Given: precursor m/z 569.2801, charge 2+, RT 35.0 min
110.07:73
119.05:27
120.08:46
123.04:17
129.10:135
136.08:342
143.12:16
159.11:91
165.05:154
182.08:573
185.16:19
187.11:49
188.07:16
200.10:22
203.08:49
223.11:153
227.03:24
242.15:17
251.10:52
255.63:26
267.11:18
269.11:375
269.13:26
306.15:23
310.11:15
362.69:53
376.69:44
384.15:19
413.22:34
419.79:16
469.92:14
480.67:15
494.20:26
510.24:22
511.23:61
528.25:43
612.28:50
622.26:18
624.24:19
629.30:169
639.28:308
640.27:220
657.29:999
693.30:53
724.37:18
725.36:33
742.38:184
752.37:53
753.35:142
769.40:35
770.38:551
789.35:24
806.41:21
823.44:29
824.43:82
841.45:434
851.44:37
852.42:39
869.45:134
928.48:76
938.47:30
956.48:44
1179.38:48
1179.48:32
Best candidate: QQRDEIVSY, probability 99%
Calculated monoisotopic mass: 1136.5462 Da
Share of listed intensity explained: 78%
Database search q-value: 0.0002
Protein: von Willebrand factor (VWF, P04275)
Protein positions: 1448-1456
Ion assignments: imm Y 136.08 | int VS-CO 159.11 | y1 182.08 | int VS 187.11 | y2-H2O 251.10 | b4-H2O++ 255.63 | y2 269.11 | b6-H2O++ 376.69 | b3 413.22 | b4-H2O 510.24 | b4-NH3 511.23 | b4 528.25 | a5 629.30 | b5-H2O 639.28 | b5-NH3 640.27 | b5 657.29 | a6 742.38 | b6-H2O 752.37 | b6-NH3 753.35 | b6 770.38 | a7 841.45 | b7-H2O 851.44 | b7-NH3 852.42 | b7 869.45 | a8 928.48 | b8-H2O 938.47 | b8 956.48

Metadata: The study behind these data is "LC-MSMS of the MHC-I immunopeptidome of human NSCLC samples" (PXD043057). Sampled organism(s): Homo sapiens. Sample conditions: material: lung tumor tissue; clinical group: non-small cell lung carcinoma; extract: MHC class I immunoprecipitation (W6/32), eluted peptides. Measurement was carried out with no protease digestion. Mass spectrometer used: orbitrap.